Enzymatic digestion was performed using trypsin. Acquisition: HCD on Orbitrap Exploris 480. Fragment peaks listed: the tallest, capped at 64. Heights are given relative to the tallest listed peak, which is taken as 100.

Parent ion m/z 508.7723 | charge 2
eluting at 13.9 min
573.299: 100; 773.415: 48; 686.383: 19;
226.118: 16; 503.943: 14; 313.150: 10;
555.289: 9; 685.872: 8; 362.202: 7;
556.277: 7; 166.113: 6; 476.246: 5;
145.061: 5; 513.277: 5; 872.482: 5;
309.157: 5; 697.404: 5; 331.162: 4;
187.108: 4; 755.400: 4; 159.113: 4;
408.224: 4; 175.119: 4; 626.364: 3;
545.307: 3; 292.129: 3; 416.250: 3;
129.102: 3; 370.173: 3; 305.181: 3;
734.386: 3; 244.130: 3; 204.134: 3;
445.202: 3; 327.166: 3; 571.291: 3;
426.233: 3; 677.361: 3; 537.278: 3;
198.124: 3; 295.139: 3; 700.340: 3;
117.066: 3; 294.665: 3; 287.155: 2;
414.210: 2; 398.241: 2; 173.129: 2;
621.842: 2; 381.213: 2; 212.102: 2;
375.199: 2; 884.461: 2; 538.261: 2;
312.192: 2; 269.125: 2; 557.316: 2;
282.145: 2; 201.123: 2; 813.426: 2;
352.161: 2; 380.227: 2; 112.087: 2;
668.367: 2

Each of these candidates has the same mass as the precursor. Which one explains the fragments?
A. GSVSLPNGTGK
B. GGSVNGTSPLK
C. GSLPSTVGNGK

Answer: A
b and y ions that find a matching peak: 12 for A, 0 for B and 4 for C.

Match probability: 99%
Peak identities:
  117.07 a2
  129.10 y1-H2O
  145.06 b2
  173.13 int SL-CO
  187.11 y2-NH3
  201.12 int SL
  204.13 y2
  212.10 int PN
  226.12 b3-H2O
  244.13 b3
  269.13 int PNG
  287.16 y6++
  305.18 y3
  313.15 b4-H2O
  331.16 b4
  362.20 y4
  370.17 int PNGT
  426.23 b5-H2O
  476.25 y5
  555.29 y6-H2O
  556.28 y6-NH3
  573.30 y6
  668.37 y7-H2O
  686.38 y7
  755.40 y8-H2O
  773.42 y8
  872.48 y9